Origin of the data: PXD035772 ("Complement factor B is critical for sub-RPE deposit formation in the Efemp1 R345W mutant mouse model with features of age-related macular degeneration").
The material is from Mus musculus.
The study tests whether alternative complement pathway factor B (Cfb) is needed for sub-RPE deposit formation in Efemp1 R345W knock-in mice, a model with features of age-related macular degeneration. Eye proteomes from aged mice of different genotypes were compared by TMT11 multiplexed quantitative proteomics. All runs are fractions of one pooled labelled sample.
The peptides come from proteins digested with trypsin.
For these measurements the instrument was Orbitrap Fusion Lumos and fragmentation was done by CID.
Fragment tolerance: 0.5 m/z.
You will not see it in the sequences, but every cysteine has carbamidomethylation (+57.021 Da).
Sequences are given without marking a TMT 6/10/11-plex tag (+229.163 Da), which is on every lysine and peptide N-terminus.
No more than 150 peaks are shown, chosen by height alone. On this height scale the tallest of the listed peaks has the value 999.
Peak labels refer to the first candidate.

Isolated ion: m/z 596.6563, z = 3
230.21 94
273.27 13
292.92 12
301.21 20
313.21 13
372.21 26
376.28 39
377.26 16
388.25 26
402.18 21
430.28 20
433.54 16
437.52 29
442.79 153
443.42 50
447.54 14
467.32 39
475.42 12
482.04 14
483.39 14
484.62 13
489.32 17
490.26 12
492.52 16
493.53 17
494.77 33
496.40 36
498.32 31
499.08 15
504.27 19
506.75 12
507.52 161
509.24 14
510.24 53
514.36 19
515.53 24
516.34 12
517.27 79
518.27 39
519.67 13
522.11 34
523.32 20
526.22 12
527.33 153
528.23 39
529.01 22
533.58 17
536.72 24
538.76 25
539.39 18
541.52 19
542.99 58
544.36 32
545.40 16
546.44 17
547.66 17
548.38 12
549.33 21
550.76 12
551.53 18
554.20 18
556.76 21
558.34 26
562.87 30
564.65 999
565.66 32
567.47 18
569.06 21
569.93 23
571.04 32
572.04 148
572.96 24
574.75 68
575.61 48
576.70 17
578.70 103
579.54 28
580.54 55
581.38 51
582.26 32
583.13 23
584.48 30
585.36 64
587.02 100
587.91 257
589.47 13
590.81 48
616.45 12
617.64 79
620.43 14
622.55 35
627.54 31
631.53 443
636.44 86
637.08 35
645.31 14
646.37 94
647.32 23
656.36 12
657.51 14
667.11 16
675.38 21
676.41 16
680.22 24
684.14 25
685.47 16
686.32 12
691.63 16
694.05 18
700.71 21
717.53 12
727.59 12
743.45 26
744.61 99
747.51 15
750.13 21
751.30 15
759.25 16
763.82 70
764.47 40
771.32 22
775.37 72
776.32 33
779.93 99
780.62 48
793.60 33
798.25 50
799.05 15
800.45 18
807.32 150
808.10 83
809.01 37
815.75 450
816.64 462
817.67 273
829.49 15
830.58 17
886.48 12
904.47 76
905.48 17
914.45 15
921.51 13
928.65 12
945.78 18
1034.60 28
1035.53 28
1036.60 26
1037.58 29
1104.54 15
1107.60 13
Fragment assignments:
388.25 b2
430.28 y4
442.79 y6 2+
507.52 y7 2+
517.27 b3
527.33 y5
528.23 y5 iso1
572.04 y8 2+
631.53 b7 2+
636.44 y9 2+
646.37 b4
647.32 b4 iso1
744.61 y11 2+
775.37 b5
776.32 b5 iso1
807.32 b11 2+
904.47 b6
905.48 b6 iso1
Rank 1: ASEEEEKPPASR
Probability correct: 99%
Modified residues: only the fixed ones
Elemental formula: C70[13C]8H128N18[15N]2O27
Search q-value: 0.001
Protein: NAC-alpha domain-containing protein 1 (Nacad, Q5SWP3)
Residues: 1173-1184
Taxon: Mus musculus
Residues the ladder does not order: P9-S11